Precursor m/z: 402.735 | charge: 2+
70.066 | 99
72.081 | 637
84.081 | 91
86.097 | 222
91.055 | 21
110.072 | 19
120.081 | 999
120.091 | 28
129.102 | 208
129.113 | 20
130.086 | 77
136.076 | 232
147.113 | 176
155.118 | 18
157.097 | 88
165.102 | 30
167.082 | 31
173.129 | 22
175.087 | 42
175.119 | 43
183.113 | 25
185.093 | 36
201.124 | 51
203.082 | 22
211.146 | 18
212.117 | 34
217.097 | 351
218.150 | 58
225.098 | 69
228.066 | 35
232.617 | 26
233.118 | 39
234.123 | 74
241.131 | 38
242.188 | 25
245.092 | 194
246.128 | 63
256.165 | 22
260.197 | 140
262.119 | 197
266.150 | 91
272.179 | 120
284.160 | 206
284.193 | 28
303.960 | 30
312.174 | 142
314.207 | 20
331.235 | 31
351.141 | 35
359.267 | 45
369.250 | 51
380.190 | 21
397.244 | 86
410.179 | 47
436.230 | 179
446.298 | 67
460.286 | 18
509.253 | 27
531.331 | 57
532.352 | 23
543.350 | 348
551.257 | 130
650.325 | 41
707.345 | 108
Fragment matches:
* 70.07 = Imm-P
* 72.08 = Imm-V
* 84.08 = Imm-K-NH3
* 86.10 = Imm-L/I
* 120.08 = Imm-F
* 129.10 = y1-H2O
* 130.09 = y1-NH3
* 147.11 = y1
* 157.10 = internal-PS-CO
* 167.08 = internal-PS-H2O
* 185.09 = internal-PS
* 234.12 = a2
* 242.19 = y2-H2O
* 245.09 = b2-NH3
* 260.20 = y2
* 262.12 = b2
* 266.15 = internal-PSV-H2O
* 272.18 = y5++
* 284.16 = internal-PSV
* 359.27 = y3
* 397.24 = internal-PSVL
* 446.30 = y4
* 543.35 = y5
Candidate: FNPSVLK, probability 0.99
Chemical formula: C38H61N9O10 | Monoisotopic mass: 803.4541 Da | Bonds covered: 5 of 6

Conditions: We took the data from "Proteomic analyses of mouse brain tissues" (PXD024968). The sample analysed here came from Mus musculus. Cleaved with trypsin. Which instrument and fragmentation? Q Exactive HF and HCD.